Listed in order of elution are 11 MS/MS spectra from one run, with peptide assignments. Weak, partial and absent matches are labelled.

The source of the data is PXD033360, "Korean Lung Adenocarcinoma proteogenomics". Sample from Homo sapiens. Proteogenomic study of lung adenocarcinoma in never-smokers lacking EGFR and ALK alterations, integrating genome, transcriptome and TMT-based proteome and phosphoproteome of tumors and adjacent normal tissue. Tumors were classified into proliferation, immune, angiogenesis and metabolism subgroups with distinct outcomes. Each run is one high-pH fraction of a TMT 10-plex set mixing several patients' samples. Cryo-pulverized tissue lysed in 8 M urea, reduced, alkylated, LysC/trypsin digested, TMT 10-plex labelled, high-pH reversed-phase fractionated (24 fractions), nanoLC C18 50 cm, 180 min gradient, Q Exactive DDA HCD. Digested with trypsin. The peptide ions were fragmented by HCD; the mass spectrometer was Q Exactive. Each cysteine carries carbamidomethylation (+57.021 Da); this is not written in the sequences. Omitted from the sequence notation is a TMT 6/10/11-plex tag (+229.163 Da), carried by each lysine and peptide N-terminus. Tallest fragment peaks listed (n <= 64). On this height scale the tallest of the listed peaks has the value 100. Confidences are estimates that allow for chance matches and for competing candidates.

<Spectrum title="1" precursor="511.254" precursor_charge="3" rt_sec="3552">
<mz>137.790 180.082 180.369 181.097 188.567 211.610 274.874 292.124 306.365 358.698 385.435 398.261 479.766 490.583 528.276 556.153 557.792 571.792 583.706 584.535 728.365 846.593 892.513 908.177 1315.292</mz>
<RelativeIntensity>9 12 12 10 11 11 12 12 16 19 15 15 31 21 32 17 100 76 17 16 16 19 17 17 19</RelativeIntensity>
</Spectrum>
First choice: no confident match
Neutral mass: 1530.740 Da

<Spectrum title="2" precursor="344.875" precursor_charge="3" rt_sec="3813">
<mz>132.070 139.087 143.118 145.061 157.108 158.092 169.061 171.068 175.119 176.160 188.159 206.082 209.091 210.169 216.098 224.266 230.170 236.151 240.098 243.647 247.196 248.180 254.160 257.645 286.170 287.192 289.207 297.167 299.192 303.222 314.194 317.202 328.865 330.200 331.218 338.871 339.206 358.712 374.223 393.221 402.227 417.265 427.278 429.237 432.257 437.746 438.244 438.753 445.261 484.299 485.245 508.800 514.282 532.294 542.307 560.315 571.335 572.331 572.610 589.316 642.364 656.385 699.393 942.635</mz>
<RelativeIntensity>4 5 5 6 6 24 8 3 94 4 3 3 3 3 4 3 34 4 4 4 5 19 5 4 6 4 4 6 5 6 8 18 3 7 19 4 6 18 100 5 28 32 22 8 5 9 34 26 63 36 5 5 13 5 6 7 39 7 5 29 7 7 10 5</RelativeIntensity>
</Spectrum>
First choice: SGASGLRR (95%)
Chemical formula: C39[13C]4H78N15[15N]O13
Calculated monoisotopic mass: 1031.6039 Da
Organism: Homo sapiens
Neutral mass: 1031.603 Da
Order taken from the database: none
Annotated peaks: internal-SG (145.061), y1-H2O (157.108), y1-NH3 (158.092), y1 (175.119), internal-GAS (216.098), cleaved tag (230.170), y5-NH3++ (286.170), a1 (289.207), y2-NH3 (314.194), b1 (317.202), y6++ (330.200), y2 (331.218), p-H2O+++ (338.871), y7++ (358.712), b2 (374.223), a3 (417.265), y3-NH3 (427.278), b3 (445.261), y4-NH3 (484.299), b4-H2O (514.282), b4 (532.294), y5-NH3 (571.335), b5 (589.316), y6-NH3 (642.364), y7-NH3 (699.393)

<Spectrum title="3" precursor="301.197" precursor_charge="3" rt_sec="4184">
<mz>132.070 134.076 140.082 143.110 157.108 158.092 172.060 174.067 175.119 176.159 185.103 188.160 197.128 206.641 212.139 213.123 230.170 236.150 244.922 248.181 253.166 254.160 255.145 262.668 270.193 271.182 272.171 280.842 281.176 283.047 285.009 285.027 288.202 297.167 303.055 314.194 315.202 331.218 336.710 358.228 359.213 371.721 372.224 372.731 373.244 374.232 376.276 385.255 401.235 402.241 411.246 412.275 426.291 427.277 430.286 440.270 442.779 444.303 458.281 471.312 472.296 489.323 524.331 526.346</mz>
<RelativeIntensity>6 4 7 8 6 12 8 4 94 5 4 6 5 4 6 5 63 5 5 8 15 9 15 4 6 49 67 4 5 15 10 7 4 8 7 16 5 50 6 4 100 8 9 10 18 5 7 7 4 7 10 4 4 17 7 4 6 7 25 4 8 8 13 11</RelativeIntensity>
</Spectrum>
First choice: unidentified
Neutral mass: 900.569 Da

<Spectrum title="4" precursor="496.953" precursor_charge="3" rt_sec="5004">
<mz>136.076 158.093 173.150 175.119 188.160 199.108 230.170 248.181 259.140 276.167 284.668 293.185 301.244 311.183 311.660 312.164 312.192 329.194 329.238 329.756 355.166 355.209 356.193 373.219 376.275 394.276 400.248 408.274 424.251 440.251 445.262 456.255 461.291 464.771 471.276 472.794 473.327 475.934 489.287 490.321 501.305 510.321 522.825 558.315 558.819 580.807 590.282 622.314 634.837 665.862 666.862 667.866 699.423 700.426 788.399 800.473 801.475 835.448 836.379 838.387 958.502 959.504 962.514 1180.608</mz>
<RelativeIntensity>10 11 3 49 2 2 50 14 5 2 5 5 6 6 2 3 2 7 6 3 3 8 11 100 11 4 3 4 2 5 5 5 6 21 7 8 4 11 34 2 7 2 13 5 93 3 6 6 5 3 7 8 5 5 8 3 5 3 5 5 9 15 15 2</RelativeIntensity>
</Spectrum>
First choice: VKEEGDPTR (95%)
Chemical formula: C58[13C]8H111N15[15N]2O21
Calculated monoisotopic mass: 1487.8350 Da
Organism: Homo sapiens
Neutral mass: 1487.837 Da
Order taken from the database: K2-E3
Annotated peaks: y1-NH3 (158.093), y1 (175.119), internal-PT (199.108), cleaved tag (230.170), y2-NH3 (259.140), y2 (276.167), a1 (301.244), b1 (329.238), y3-H2O (355.209), y3-NH3 (356.193), y3 (373.219), b3++ (408.274), b4++ (472.794), b5++ (501.305), b6++ (558.819), y8++ (580.807)

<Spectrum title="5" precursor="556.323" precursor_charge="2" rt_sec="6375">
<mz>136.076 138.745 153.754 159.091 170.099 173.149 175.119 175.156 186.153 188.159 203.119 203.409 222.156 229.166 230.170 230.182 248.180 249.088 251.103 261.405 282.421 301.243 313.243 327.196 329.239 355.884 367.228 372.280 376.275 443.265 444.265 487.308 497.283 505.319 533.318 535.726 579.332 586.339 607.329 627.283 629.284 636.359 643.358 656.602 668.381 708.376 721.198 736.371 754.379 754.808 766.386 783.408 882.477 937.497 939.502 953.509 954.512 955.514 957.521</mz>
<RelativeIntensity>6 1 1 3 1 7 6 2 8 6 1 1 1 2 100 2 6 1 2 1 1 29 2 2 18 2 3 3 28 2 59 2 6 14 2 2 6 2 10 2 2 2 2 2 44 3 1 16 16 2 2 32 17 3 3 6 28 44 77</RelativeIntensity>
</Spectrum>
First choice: not identified
Neutral mass: 1110.631 Da

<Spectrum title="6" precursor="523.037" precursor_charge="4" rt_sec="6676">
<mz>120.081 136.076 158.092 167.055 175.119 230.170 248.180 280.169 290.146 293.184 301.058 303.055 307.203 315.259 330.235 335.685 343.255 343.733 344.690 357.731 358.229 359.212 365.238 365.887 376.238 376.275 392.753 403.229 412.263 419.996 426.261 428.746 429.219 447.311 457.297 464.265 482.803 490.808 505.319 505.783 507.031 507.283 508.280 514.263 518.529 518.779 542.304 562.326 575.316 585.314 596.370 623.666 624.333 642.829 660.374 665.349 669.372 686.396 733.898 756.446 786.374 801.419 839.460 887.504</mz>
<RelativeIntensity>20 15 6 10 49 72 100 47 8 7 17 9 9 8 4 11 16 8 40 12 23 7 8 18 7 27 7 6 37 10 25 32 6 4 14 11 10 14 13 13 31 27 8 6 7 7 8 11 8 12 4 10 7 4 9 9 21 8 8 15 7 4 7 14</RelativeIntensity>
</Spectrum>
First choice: unidentified
Neutral mass: 2088.119 Da

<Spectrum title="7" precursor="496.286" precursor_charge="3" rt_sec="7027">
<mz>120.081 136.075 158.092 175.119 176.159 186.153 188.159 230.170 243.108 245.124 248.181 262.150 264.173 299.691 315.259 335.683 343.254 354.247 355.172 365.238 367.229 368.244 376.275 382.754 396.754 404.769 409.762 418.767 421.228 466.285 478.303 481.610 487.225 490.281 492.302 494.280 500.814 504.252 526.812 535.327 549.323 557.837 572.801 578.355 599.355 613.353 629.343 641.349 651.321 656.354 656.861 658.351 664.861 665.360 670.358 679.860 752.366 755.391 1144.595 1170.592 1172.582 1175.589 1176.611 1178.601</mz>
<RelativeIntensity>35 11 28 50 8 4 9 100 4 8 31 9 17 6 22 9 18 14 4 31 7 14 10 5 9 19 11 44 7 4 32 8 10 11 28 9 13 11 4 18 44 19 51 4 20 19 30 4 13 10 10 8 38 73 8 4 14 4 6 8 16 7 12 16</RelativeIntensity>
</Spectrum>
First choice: unassigned
Neutral mass: 1485.836 Da

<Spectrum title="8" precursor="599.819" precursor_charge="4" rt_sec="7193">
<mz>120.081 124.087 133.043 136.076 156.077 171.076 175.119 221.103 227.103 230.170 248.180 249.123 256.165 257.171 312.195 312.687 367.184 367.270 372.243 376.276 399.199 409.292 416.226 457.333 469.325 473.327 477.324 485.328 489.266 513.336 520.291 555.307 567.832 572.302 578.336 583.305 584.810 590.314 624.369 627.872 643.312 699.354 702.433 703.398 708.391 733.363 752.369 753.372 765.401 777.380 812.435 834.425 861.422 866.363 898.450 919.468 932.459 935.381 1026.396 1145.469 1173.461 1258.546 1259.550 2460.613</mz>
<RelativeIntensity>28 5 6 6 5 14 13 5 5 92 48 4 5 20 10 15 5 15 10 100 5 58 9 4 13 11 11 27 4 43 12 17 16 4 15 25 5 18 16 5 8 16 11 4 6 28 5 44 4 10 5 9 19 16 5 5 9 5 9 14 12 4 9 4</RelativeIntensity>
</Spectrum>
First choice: unknown
Neutral mass: 2395.247 Da

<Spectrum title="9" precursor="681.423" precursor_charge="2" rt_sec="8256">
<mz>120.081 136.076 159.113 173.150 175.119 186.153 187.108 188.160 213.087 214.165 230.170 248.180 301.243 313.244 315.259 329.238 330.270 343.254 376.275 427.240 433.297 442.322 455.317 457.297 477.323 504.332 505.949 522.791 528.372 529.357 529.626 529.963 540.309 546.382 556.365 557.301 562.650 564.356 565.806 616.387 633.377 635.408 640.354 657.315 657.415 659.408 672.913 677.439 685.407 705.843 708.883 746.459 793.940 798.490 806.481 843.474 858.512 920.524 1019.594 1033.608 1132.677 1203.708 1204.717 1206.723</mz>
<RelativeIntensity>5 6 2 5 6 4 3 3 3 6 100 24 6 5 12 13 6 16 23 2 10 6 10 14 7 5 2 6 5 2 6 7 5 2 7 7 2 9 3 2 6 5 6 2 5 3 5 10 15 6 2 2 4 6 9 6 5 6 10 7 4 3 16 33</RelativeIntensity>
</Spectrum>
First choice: INVELSTK (95%)
Chemical formula: C55[13C]8H110N12[15N]2O18
Calculated monoisotopic mass: 1360.8332 Da
Organism: Homo sapiens
Neutral mass: 1360.831 Da
Order taken from the database: none
Annotated peaks: cleaved tag (230.170), a1 (315.259), b1 (343.254), y1 (376.275), b2 (457.297), y2 (477.323), a3 (528.372), b3 (556.365), y3 (564.356), a4 (657.415), p-NH3++ (672.913), y4 (677.439), b4 (685.407), b5 (798.490), y5 (806.481), y7 (1019.594)

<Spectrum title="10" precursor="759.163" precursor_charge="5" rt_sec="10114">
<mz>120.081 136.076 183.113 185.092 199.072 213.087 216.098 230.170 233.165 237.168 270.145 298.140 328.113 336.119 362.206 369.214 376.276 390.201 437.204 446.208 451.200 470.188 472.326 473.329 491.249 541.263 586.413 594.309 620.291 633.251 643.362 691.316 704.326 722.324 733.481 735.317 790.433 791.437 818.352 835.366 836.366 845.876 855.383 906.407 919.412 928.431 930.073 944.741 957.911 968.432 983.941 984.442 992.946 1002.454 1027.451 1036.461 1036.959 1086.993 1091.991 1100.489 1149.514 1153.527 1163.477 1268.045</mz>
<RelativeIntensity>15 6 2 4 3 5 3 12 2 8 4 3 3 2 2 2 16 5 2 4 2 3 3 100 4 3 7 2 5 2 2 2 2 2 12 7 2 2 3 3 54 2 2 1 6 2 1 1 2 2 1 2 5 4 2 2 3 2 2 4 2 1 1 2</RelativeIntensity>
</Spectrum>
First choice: no reliable match
Neutral mass: 3790.779 Da

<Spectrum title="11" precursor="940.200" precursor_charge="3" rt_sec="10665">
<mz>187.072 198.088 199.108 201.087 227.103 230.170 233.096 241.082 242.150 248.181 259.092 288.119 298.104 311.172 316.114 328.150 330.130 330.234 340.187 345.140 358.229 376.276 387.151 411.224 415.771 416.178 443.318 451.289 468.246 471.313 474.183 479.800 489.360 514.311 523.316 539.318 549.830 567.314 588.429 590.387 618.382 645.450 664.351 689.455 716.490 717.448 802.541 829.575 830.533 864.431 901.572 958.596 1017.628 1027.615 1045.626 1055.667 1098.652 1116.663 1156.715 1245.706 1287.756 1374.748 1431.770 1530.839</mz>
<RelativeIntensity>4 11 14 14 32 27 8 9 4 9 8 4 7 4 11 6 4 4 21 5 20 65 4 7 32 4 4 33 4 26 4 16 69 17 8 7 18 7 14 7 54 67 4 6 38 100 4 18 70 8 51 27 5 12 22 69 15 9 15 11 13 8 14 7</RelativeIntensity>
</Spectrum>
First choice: unassigned
Neutral mass: 2817.578 Da